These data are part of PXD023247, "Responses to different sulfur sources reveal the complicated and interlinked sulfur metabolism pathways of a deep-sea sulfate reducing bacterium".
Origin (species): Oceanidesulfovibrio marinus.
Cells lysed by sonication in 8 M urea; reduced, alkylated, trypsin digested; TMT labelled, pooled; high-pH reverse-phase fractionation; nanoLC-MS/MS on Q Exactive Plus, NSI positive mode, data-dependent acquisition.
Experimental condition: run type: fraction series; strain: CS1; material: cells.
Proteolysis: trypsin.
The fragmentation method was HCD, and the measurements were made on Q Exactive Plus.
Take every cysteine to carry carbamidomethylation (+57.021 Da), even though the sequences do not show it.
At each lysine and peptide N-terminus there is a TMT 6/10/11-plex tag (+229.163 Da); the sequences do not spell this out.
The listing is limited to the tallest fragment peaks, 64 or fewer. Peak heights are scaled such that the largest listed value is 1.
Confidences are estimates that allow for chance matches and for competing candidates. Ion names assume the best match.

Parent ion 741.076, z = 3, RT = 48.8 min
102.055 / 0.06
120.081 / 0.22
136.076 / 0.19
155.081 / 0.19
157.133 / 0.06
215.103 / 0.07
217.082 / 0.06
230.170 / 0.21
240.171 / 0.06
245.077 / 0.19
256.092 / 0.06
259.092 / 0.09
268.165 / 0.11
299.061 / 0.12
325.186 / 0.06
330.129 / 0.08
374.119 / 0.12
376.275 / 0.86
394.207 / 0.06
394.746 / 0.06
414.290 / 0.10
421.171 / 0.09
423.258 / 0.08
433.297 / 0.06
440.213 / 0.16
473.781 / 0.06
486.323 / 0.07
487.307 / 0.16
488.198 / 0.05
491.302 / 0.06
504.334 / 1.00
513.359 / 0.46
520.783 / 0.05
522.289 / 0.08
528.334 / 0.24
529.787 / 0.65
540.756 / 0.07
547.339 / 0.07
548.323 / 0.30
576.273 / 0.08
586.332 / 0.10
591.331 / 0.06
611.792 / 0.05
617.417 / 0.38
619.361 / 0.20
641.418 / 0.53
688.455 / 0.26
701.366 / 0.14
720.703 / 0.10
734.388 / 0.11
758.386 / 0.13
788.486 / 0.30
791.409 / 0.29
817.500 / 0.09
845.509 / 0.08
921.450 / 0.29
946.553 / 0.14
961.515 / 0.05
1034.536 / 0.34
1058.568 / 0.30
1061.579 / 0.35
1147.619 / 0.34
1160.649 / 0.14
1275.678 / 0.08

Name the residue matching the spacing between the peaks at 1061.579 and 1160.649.
The gap amounts to 99.070; the matching residue is valine (V) at residue mass 99.068.

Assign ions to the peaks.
{"376.28": "y1", "504.33": "y2", "617.42": "y3", "688.46": "y4", "817.50": "y5", "528.33": "b3", "641.42": "b4", "788.49": "b5", "845.51": "b6", "946.55": "b7", "1061.58": "b8", "1160.65": "b9", "1275.68": "b10", "486.32": "y2-18", "487.31": "y2-17", "215.10": "int(DV)", "217.08": "int(TD)", "245.08": "int(DE)", "259.09": "int(EE)", "330.13": "int(DVD)", "374.12": "int(DEE)", "421.17": "int(FGTD)", "102.06": "imm(E)", "120.08": "imm(F)", "230.17": "whole tag"}

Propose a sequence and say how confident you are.
GLQIFGTDVDEEAIQK [secure]

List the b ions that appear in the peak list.
b3, b4, b5, b6, b7, b8, b9 and b10.